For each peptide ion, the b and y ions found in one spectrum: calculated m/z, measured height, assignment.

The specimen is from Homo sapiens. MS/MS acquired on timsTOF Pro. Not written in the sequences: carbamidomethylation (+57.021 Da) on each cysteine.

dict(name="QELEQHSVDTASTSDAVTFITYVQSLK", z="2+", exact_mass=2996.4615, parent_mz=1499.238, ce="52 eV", masses=[475.287, 737.419, 765.353, 852.385, 1167.528, 1199.667], heights=[702, 999, 936, 306, 324, 342], label=["y(4)", "y(6)", "b(6)", "b(7)", "b(10)", "y(10)"])

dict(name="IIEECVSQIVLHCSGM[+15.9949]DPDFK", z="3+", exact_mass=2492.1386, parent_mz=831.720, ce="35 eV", masses=[227.175, 294.181, 356.218, 409.208, 485.261, 506.261, 605.237, 645.291, 661.779, 711.313, 744.360, 767.855, 825.345, 831.392, 831.884, 875.400, 924.935, 959.450, 994.450, 1004.950, 1069.471, 1072.407, 1100.490, 1133.993, 1171.603, 1190.535, 1209.466, 1322.550, 1421.619], heights=[999, 500, 268, 425, 477, 597, 440, 239, 537, 656, 611, 611, 529, 544, 947, 716, 291, 75, 432, 679, 328, 149, 298, 544, 328, 455, 611, 164, 216], label=["b(2)", "y(2)", "b(3)", "y(3)", "b(4)", "y(4)", "y(10)^2", "b(5)", "y(11)^2", "y(12)^2", "b(6)", "y(13)^2", "y(7)", "b(7)", "y(14)^2", "y(15)^2", "y(16)^2", "b(8)", "b(17)^2", "y(17)^2", "y(18)^2", "y(9)", "b(19)^2", "y(19)^2", "b(10)", "y(20)^2", "y(10)", "y(11)", "y(12)"])

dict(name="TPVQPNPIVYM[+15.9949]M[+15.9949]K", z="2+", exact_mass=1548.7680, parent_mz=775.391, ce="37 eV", masses=[298.176, 426.235, 441.184, 523.287, 604.247, 637.330, 703.315, 847.467, 913.452, 946.536, 1027.495, 1109.599, 1124.548, 1252.606, 1351.675], heights=[356, 999, 159, 318, 808, 134, 439, 331, 356, 197, 318, 146, 439, 363, 223], label=["b(3)", "b(4)", "y(3)", "b(5)", "y(4)", "b(6)", "y(5)", "b(8)", "y(7)", "b(9)", "y(8)", "b(10)", "y(9)", "y(10)", "y(11)"])

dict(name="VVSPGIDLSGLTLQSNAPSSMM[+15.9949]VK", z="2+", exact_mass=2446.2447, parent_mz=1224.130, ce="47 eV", masses=[795.374, 866.411, 980.454, 1038.583, 1067.486, 1195.545, 1380.773], heights=[745, 694, 576, 847, 999, 796, 643], label=["y(7)", "y(8)", "y(9)", "b(11)", "y(10)", "y(11)", "b(14)"])

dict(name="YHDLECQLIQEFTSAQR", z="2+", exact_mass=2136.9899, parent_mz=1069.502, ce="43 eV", masses=[301.130, 303.178, 374.215, 416.156, 461.247, 529.241, 562.294, 658.283, 709.363, 818.314, 838.405, 946.372, 966.464, 1059.456, 1079.548, 1172.541, 1192.632, 1320.691, 1480.721, 1576.710], heights=[477, 988, 726, 738, 999, 647, 601, 931, 318, 726, 465, 307, 931, 114, 693, 500, 284, 114, 114, 250], label=["b(2)", "y(2)", "y(3)", "b(3)", "y(4)", "b(4)", "y(5)", "b(5)", "y(6)", "b(6)", "y(7)", "b(7)", "y(8)", "b(8)", "y(9)", "b(9)", "y(10)", "y(11)", "y(12)", "b(12)"])

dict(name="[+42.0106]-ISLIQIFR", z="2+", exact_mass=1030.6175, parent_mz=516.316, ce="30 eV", masses=[243.134, 322.187, 356.218, 435.271, 469.302, 563.330, 597.361, 676.414, 789.498, 876.530], heights=[660, 196, 526, 740, 473, 937, 500, 999, 571, 847], label=["b(2)", "y(2)", "b(3)", "y(3)", "b(4)", "y(4)", "b(5)", "y(5)", "y(6)", "y(7)"])

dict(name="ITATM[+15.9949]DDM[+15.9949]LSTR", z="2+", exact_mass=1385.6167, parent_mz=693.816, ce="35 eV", masses=[215.139, 276.167, 363.199, 387.224, 476.283, 534.259, 623.318, 649.286, 738.345, 764.313, 853.372, 1000.407, 1024.433, 1101.455, 1111.465, 1172.492, 1273.540], heights=[576, 262, 610, 567, 576, 694, 618, 567, 999, 381, 500, 195, 474, 923, 186, 584, 144], label=["b(2)", "y(2)", "y(3)", "b(4)", "y(4)", "b(5)", "y(5)", "b(6)", "y(6)", "b(7)", "y(7)", "y(8)", "b(9)", "y(9)", "b(10)", "y(10)", "y(11)"])

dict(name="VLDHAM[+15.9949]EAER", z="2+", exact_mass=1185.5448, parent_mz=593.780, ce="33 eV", masses=[213.160, 375.199, 504.241, 651.277, 722.314, 859.373, 974.400, 1012.440], heights=[999, 738, 477, 284, 806, 125, 579, 114], label=["b(2)", "y(3)", "y(4)", "y(5)", "y(6)", "y(7)", "y(8)", "b(9)"])

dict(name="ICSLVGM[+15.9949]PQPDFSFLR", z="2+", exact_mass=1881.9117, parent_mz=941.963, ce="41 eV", masses=[274.122, 288.203, 361.154, 474.238, 573.307, 669.372, 777.363, 784.399, 874.416, 881.452, 1002.475, 1009.510, 1106.563, 1253.598, 1310.620], heights=[696, 404, 258, 517, 438, 550, 505, 999, 831, 236, 247, 561, 270, 561, 270], label=["b(2)", "y(2)", "b(3)", "b(4)", "b(5)", "y(5)", "b(7)", "y(6)", "b(8)", "y(7)", "b(9)", "y(8)", "y(9)", "y(10)", "y(11)"])